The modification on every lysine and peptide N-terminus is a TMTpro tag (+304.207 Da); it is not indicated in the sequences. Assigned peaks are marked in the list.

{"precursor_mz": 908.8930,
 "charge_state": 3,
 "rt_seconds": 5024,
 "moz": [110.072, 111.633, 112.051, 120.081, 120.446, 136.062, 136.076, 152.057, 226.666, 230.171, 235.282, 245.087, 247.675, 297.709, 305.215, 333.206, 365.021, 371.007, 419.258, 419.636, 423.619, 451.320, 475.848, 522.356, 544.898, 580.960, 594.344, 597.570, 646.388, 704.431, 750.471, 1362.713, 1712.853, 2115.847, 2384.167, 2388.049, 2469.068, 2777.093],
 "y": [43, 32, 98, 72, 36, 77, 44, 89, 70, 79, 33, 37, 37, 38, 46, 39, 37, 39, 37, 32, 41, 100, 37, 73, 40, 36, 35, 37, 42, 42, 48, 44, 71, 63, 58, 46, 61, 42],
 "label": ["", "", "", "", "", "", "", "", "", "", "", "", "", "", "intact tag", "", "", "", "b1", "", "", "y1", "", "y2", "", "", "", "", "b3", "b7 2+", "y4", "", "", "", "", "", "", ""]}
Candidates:
* NINITKDLLDLLVEAK [high, 90%]
PTMs: only the fixed ones
Source protein: ATP-dependent RNA helicase DDX3X (DDX3X, O00571)
Position in protein: 549-564
Observed mass: 2723.657 Da
Order taken from the database: I2-N3, I4-D7, L8-L12, V13-E14

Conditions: Organism: Homo sapiens. Sample details: strain: LNCaP; material: nuclear lysate. Peptides were produced with trypsin as the protease. Instrument: Orbitrap Exploris 480; fragmentation: HCD.